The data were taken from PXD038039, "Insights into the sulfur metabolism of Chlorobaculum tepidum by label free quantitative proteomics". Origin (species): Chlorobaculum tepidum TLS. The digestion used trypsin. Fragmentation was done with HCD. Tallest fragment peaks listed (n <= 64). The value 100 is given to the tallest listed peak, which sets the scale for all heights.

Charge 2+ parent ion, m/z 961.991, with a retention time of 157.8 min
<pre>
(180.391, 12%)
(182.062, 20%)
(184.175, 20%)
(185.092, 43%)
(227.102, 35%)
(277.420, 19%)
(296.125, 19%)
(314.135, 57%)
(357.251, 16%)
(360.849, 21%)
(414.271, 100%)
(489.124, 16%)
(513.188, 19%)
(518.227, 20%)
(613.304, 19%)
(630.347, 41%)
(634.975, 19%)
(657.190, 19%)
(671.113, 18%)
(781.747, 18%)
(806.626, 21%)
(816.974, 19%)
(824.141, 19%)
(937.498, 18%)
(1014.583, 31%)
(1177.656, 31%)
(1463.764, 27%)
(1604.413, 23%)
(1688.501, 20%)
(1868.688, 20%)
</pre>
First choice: SPEFGLDYGLTITDGPLK (prob. 90%)
Calculated monoisotopic mass: 1921.9673 Da
Matched intensity: 53%
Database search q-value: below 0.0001
Observed mass: 1921.967 Da
Order taken from the database: S1-P2, F4-G5, L6-D7, G9-I12, T13-D14, P16-K18
Peak assignments:
414.271: y4
314.135: b3
185.092: b2
630.347: y6
227.102: internal PE
1014.583: y10
1177.656: y11
518.227: b5
613.304: b6-18
296.125: b3-18
357.251: y3